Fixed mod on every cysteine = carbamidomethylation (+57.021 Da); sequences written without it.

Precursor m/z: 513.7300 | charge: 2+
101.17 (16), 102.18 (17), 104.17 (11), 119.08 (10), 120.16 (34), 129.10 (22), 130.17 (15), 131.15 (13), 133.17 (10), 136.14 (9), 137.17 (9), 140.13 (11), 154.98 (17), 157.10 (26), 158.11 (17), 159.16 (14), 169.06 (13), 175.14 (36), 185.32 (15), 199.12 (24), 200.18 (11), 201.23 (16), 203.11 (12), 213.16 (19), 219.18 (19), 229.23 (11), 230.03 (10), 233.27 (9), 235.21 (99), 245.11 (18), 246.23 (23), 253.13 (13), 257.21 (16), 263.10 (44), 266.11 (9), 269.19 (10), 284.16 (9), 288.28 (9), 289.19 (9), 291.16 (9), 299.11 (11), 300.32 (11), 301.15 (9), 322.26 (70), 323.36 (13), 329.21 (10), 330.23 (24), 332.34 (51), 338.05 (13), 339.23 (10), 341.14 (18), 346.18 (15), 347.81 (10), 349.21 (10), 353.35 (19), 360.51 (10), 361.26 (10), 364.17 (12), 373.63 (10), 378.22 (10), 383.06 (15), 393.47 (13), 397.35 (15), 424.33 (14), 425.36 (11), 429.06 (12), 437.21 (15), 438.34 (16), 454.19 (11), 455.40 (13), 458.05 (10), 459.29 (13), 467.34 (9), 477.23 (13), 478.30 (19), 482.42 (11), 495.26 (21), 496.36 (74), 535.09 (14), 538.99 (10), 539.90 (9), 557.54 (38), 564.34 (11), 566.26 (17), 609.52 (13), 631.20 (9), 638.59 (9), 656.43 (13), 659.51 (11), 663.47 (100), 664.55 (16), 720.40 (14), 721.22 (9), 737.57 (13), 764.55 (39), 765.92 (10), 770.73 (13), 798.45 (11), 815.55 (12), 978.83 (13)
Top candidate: DFTPEDFR (0.99)
Modified residues: none
Error: +0.0 ppm
Intensity explained: 34%
Bonds covered: 6 of 7
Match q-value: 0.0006
Protein's organism: Deinococcus radiodurans
Measured neutral mass: 1025.445 Da
Ion assignments: 175.14 = y1 | 322.26 = y2 | 437.21 = y3 | 566.26 = y4 | 663.47 = y5 | 332.34 = y5++ | 764.55 = y6 | 263.10 = b2 | 364.17 = b3 | 157.10 = y1-H2O | 245.11 = b2-H2O | 346.18 = b3-H2O | 235.21 = a2 | 120.16 = F immonium | 664.55 = y5 isotope

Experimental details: Digestion of the proteins employed trypsin. For these spectra the fragmentation method was HCD. Fragment m/z values are accurate only to about 0.5.